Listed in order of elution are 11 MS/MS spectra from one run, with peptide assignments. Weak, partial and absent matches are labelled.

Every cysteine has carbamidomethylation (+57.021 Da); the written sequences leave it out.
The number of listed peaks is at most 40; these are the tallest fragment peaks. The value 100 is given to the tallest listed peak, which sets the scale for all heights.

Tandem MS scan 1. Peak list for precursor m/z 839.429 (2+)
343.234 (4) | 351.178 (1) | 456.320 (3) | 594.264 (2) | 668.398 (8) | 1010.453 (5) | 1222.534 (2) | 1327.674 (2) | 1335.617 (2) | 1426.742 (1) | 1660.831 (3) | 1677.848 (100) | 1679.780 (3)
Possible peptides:
1) HNVGADTSLDPDIPVK	fairly confident, 90%
Modified residues: none | Bond coverage: 6 of 15
Peaks accounted for: {"343.234": "y3", "351.178": "b3", "456.320": "y4", "594.264": "b6", "668.398": "y6", "1010.453": "b10", "1222.534": "b12", "1327.674": "y13", "1335.617": "b13", "1426.742": "y14", "1677.848": "parent"}

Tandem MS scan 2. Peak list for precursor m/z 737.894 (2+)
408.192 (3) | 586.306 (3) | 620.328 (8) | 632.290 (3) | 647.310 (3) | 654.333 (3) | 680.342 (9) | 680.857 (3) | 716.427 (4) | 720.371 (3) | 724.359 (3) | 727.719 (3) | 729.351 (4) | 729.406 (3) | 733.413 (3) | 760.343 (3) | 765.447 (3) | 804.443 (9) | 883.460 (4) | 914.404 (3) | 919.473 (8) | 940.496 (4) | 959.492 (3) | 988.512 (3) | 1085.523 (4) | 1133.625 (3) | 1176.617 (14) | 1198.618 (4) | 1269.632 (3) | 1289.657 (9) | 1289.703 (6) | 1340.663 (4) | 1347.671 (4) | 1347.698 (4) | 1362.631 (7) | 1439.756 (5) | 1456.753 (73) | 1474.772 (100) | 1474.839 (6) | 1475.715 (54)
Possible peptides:
1) QGIGSLDALTDKEK	tentative, 45%
2) QGLGSLDALTDKEK	tentative, 45%
Peaks accounted for, taking the likeliest candidate: {"620.328": "y5", "724.359": "b8-H2O", "733.413": "y6", "804.443": "y7", "919.473": "y8", "1176.617": "y11", "1289.703": "y12"}

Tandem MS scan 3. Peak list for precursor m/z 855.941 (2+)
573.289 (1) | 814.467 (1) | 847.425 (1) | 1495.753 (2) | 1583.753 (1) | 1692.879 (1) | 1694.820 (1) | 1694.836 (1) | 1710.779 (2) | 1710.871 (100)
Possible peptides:
1) SKEEVKINVFDMSGK	tentative, 60%
Peaks accounted for: {"573.289": "b5", "814.467": "b7", "847.425": "parent-NH3 2+", "1495.753": "y13", "1710.871": "parent"}

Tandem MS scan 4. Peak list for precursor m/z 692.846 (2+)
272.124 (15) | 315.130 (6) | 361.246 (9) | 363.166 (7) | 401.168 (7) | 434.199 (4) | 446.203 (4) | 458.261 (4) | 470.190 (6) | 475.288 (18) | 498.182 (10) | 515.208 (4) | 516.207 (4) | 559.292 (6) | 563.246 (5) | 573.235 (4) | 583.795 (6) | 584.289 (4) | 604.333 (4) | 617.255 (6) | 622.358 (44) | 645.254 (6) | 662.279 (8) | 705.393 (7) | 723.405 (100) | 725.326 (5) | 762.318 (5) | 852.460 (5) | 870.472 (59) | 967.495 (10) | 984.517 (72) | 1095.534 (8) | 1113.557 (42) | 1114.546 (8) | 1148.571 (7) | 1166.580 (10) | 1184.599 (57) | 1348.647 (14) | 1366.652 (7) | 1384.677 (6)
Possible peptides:
1) AEAENFTFNTIK	confident, 99%
Modified residues: none | Bond coverage: 8 of 11
Peaks accounted for: {"272.124": "b3", "315.130": "AEN internal", "361.246": "y3", "363.166": "NFT internal", "401.168": "b4", "458.261": "y4-NH3", "475.288": "y4", "498.182": "b5-NH3", "515.208": "b5", "583.795": "y10-H2O 2+", "584.289": "y10-NH3 2+", "622.358": "y5", "645.254": "b6-NH3", "662.279": "b6", "705.393": "y6-H2O", "723.405": "y6", "852.460": "y7-H2O", "870.472": "y7", "967.495": "y8-NH3", "984.517": "y8", "1113.557": "y9", "1166.580": "y10-H2O", "1184.599": "y10", "1384.677": "parent"}

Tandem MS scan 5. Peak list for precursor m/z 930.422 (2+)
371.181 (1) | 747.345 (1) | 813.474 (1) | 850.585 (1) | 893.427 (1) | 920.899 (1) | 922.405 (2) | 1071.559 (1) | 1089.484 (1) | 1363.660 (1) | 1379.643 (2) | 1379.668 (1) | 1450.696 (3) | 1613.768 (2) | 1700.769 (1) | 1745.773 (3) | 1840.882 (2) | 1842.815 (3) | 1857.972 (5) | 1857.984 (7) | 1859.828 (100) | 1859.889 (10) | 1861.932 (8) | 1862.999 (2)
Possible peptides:
1) DMYSYEEERPLNWK	fairly confident, 90%
Modified residues: none | Bond coverage: 5 of 13
Peaks accounted for: {"813.474": "y6", "1071.559": "y8", "1363.660": "y10", "1450.696": "y11", "1613.768": "y12", "1859.828": "parent"}

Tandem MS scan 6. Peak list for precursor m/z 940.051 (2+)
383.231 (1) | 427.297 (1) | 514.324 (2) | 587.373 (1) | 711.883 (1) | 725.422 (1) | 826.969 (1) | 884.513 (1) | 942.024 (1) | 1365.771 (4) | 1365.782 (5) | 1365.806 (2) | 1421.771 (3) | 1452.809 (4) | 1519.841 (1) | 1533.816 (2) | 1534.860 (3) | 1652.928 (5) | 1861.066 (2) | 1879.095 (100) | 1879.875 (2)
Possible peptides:
1) LLSISPNPIKNDELVVK	fairly confident, 90%
Modified residues: none | Bond coverage: 7 of 16
Peaks accounted for: {"427.297": "b4", "514.324": "b5", "587.373": "y5", "725.422": "b7", "826.969": "y15 2+", "1365.771": "y12", "1421.771": "b13", "1452.809": "y13", "1534.860": "b14", "1652.928": "y15", "1879.095": "parent"}

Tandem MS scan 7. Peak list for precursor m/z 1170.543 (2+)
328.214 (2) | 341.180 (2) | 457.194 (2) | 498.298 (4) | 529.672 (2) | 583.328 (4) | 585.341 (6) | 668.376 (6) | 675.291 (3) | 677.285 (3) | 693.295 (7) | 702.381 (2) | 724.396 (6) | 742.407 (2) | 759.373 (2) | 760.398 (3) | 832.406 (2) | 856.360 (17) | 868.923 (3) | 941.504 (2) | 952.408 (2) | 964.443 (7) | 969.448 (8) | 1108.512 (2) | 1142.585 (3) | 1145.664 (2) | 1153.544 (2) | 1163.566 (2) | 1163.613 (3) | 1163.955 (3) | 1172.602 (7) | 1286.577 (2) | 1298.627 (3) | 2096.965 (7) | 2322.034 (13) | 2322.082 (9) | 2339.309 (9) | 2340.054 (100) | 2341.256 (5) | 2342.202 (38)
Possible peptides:
1) TGSFGSSASNFGSALIYTCGNNK	tentative, 60%
Peaks accounted for: {"675.291": "y6-H2O", "677.285": "b8-H2O", "693.295": "y6", "856.360": "y7", "952.408": "y8-NH3", "969.448": "y8", "1153.544": "y10", "2340.054": "parent"}

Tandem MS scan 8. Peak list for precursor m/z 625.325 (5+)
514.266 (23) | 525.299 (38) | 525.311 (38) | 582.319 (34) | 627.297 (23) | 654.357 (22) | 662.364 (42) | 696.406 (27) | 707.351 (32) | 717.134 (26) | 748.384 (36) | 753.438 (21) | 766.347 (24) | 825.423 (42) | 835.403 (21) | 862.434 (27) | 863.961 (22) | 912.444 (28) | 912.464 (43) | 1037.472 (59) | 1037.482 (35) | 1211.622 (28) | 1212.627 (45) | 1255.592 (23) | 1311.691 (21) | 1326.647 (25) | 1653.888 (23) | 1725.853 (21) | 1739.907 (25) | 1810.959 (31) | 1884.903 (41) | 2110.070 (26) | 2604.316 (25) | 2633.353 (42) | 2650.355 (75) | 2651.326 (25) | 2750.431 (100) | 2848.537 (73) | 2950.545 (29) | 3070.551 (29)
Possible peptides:
1) DGSLVERPTIGLSDKDIDWLSYHYSKK	fairly confident, 90%
Modified residues: none | Bond coverage: 10 of 26
Peaks accounted for: {"525.299": "y4", "654.357": "b13-H2O 2+", "662.364": "y5", "825.423": "y6", "912.464": "y7", "1211.622": "y9", "1326.647": "y10", "1884.903": "y15", "2633.353": "y22-H2O", "2651.326": "y22", "2750.431": "y23", "2950.545": "y25"}

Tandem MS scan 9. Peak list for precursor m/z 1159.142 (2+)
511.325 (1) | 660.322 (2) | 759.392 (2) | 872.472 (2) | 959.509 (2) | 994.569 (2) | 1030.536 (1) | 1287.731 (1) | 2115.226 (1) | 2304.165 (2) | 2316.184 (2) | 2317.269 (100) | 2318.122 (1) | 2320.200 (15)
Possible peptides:
1) SDTEKVVISAPQDIINYVVVK	fairly confident, 90%
Modified residues: none | Bond coverage: 6 of 20
Peaks accounted for: {"660.322": "b6", "759.392": "b7", "872.472": "b8", "959.509": "b9", "1030.536": "b10", "1287.731": "y11", "2115.226": "y19", "2317.269": "parent"}

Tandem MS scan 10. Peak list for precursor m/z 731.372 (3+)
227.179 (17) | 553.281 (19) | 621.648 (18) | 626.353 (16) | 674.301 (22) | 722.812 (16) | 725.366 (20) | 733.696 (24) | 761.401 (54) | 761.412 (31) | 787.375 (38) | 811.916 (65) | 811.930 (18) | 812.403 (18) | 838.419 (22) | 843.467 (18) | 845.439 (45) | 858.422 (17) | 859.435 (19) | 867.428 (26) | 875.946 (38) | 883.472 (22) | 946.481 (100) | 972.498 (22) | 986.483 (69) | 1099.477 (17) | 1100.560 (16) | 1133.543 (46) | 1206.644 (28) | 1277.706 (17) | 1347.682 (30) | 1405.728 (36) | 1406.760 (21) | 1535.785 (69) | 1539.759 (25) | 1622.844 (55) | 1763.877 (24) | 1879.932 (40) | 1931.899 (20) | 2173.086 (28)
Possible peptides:
1) DDDKSLIAQFLTNGTESIPK	fairly confident, 90%
Modified residues: none | Bond coverage: 7 of 19
Peaks accounted for: {"674.301": "b6", "725.366": "parent-H2O 3+", "787.375": "b7", "845.439": "y8", "858.422": "b8", "946.481": "y9", "986.483": "b9", "1133.543": "b10", "1206.644": "y11", "1347.682": "b12", "1405.728": "y13", "1931.899": "b18-NH3"}

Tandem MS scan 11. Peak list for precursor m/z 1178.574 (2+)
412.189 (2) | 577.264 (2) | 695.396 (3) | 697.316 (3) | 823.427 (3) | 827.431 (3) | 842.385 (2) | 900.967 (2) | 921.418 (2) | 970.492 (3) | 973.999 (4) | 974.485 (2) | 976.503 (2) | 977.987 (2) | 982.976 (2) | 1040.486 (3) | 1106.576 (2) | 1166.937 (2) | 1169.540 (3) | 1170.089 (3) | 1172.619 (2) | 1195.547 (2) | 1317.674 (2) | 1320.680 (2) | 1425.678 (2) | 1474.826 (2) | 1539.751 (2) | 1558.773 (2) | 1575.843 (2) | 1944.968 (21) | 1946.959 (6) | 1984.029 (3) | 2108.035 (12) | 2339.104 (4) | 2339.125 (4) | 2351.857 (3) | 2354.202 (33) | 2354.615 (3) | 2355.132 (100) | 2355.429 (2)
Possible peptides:
1) TFYPTSGSSLTLMFTDFALEK	fairly confident, 90%
Modified residues: none | Bond coverage: 5 of 20
Peaks accounted for: {"412.189": "b3", "697.316": "b6", "823.427": "y7", "970.492": "y8", "1944.968": "y18", "2108.035": "y19"}

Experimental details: The material is from Chryseobacterium nematophagum. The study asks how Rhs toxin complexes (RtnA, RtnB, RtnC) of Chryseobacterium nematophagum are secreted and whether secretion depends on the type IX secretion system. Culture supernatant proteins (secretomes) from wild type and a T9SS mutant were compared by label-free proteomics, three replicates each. The sample: material: culture supernatant (secreted proteins); genotype: wild type; time: overnight culture; extract: TCA precipitation. Enzyme: trypsin. Run on timsTOF HT.